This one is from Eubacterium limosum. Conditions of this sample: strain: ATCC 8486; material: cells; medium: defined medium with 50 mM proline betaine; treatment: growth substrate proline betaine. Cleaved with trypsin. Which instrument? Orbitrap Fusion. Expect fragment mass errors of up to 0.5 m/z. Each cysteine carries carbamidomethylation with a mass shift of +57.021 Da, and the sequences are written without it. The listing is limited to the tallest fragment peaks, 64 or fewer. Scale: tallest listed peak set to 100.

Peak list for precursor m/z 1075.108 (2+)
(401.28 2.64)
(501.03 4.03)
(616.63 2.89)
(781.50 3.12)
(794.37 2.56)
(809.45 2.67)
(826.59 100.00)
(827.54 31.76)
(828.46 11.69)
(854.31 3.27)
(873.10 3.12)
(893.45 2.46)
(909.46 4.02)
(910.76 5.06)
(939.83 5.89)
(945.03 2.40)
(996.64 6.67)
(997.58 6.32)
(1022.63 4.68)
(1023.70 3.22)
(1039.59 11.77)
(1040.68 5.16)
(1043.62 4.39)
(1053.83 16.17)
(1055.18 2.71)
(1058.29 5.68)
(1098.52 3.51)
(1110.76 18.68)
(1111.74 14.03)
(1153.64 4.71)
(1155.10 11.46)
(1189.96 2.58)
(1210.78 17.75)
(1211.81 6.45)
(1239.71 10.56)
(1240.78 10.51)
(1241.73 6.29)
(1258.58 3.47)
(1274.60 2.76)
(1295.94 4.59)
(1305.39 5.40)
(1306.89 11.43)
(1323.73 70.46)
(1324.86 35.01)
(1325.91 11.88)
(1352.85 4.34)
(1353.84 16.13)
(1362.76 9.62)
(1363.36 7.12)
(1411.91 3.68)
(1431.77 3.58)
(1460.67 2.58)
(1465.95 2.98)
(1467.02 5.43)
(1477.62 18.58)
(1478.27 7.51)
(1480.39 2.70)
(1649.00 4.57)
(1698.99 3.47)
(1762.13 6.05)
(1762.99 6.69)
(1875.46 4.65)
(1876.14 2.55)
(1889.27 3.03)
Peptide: VEVENLLLEGGGIPLDILQK
Confidence in the match: very strong
PTMs: none; Matched intensity: 64%; Backbone bonds with an ion: 10 of 19; Neutral mass: 2148.201 Da
Fragment matches: y7-17 809.45 | y7 826.59 | y7 iso1 827.54 | b8-17 893.45 | y9 996.64 | b9-17 1022.63 | b9-17 iso1 1023.70 | b9 1039.59 | b9 iso1 1040.68 | y10 1053.83 | y11 1110.76 | y11 iso1 1111.74 | b11 1153.64 | b12 1210.78 | b12 iso1 1211.81 | y12 1239.71 | b13-17 1306.89 | b13 1323.73 | b13 iso1 1324.86 | y13 1352.85 | y14 1465.95 | b16 1649.00 | b17 1762.13 | b17 iso1 1762.99